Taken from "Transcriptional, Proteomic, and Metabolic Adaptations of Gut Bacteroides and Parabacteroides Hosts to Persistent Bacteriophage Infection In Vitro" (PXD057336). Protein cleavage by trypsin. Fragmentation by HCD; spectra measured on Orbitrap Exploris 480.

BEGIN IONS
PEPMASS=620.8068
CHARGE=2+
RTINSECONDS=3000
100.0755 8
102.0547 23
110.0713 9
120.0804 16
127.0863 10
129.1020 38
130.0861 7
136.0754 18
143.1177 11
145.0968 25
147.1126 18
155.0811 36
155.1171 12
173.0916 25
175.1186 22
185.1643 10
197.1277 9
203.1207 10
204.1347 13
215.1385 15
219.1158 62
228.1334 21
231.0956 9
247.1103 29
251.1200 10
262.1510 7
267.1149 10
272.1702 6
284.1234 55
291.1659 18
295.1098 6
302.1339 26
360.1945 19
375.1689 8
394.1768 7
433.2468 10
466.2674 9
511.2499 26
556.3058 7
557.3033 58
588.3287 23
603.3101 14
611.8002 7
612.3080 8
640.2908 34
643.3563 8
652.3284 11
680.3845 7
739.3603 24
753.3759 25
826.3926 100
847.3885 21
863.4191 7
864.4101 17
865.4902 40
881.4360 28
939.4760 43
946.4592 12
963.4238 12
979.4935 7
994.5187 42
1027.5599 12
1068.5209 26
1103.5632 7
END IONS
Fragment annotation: y1 +K = 147.11; y2 +G = 204.13; y3 +S = 291.17; y5 +GY = 511.25; y6 +E = 640.29; y7 +V = 739.36; y8 +S = 826.39; y9 +I = 939.48; y10 +E = 1068.52; b2 +AT = 173.09; b3 +E = 302.13; y1-H2O = 129.10; y1-NH3 = 130.09; b2-H2O = 155.08; b3-H2O = 284.12; a2 = 145.10; prec-H2O++ = 611.80; immonium E = 102.05; immonium Y = 136.08
Candidate sequences: {"ATEISVEGYSGK": 0.99}
Calculated mass: 1239.5983 Da | Neutral mass: 1239.599 Da | Residues the ladder does not order: A1-T2, G8-Y9